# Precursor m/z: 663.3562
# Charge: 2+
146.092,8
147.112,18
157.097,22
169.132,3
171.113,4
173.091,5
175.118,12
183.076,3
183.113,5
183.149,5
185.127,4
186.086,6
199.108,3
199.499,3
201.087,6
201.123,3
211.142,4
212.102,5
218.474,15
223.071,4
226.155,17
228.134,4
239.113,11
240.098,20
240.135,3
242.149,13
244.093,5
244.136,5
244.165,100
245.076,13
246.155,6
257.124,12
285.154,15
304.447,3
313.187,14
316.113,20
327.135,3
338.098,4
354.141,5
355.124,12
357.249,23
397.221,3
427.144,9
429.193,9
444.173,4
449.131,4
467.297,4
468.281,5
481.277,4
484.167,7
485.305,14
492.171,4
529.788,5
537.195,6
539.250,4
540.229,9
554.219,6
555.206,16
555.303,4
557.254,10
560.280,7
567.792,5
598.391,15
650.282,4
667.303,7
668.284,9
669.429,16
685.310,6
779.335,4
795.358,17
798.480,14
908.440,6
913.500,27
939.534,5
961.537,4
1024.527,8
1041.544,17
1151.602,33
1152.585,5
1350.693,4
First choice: GVQQDEALQLPK - 99%
Calculated monoisotopic mass: 1324.6987 Da
Matched intensity: 60%
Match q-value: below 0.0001
Protein: 5-taurinomethyluridine-[tRNA] synthase subunit MTO1, mitochondrial (MTO1, Q9Y2Z2)
Position in protein: 626-637
Species: Homo sapiens
Neutral mass: 1324.698 Da
Peak assignments:
- y2, 244.17
- y10-H2O, 1151.60
- y8, 913.50
- y3, 357.25
- b2, 157.10
- internal-DEA, 316.11
- y1, 147.11
- y9, 1041.54
- y2-H2O, 226.16
- y6, 669.43
- b3, 285.15
- y5, 598.39
- y7, 798.48
- internal-ALQ, 313.19
- y4, 485.31
- internal-LQ, 242.15
- internal-DE, 245.08
- internal-QQ, 257.12
- y9-NH3, 1024.53
- internal-EA, 201.09
- y10-NH3, 1152.59
- y4-NH3, 468.28
- internal-LP-CO, 183.15
- internal-EA-CO, 173.09
- internal-QD, 244.09
- internal-LP, 211.14
- internal-QDEA, 444.17
- y4-H2O, 467.30
- internal-AL, 185.13
- internal-VQ, 228.13
- internal-EA-H2O, 183.08

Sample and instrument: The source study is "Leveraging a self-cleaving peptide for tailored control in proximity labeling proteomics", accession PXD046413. This one is from Homo sapiens. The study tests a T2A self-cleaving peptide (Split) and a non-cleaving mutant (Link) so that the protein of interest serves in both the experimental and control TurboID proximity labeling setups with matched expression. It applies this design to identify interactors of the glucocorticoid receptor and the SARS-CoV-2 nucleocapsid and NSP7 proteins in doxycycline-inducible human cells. Sample conditions: material: cells; extract: streptavidin pull-down of biotinylated proteins. Cleaved with trypsin. The peptides were measured on Q Exactive HF. Fragments with a clear isotope pattern were recalculated as singly charged ions.